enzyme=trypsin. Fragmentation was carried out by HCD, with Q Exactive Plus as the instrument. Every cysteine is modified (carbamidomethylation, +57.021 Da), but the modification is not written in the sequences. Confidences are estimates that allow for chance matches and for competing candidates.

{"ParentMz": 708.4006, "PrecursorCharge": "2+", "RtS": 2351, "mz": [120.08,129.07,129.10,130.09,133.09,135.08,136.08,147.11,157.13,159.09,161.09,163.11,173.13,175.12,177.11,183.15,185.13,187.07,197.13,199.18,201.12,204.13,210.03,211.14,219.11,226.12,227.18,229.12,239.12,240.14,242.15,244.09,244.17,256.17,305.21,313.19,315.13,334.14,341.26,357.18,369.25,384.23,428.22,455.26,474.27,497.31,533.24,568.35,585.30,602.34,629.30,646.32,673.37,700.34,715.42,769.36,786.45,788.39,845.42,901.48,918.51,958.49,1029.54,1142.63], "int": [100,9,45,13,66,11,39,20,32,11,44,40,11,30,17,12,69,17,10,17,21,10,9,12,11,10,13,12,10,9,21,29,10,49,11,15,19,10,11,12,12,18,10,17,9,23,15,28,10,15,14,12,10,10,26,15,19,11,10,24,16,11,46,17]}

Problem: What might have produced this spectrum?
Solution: IAALQAFADQLIAA (confidence 99%)

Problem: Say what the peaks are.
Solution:
- 120.08: imm F
- 185.13: b2+
- 256.17: b3+
- 1029.54: b10+
- 161.09: y2+
- 157.13: a2+
- 568.35: b6+
- 715.42: b7+
- 901.48: b9+
- 497.31: b5+
- 315.13: int(ADQ)
- 786.45: b8+
- 384.23: int(AALQ)
- 1142.63: b11+
- 313.19: int(ALQ)
- 369.25: b4+
- 357.18: int(DQL)
- 341.26: a4+
- 334.14: int(FAD)
- 428.22: int(ADQL)

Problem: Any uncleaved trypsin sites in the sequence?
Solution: It has none.

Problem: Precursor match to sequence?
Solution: theoretical_mz=708.3983; error=+3.3 ppm.